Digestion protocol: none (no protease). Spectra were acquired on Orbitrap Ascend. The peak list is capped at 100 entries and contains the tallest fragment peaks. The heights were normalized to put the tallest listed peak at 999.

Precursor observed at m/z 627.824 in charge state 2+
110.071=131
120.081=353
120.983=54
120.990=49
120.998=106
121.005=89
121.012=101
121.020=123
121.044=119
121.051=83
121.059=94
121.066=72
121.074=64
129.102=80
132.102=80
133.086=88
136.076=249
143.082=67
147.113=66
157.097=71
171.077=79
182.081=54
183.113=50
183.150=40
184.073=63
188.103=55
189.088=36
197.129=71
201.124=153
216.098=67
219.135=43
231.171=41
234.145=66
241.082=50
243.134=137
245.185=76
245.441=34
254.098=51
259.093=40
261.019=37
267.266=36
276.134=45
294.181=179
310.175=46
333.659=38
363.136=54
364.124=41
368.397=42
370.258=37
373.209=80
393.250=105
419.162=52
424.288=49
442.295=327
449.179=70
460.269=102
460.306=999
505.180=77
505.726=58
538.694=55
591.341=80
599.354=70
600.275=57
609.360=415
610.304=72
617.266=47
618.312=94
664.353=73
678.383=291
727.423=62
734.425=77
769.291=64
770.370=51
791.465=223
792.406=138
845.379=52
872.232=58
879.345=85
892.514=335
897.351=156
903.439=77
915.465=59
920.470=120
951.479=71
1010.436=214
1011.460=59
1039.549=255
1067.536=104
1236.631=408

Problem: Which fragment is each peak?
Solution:
ion	m/z
immonium F	120.081
y1-H2O	129.102
y1	147.113
a2	188.103
b2	216.098
y2	294.181
b3	363.136
y3	393.250
b6-NH3	617.266
y6	678.383
y7	791.465
b8-NH3	845.379
y8	892.514
y9	1039.549

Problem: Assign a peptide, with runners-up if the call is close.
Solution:
1. NTM[+15.9949]TLGDIVFK 0.99

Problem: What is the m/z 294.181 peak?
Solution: The identity of the m/z 294.181 peak is y2: the last 2 residues (FK), charge 1+.

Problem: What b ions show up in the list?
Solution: b2 and b3.

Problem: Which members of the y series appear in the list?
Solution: y1, y2, y3, y6, y7, y8 and y9.

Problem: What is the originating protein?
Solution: Fatty acid-binding protein, liver (FABP1, P07148), residues 111 to 121.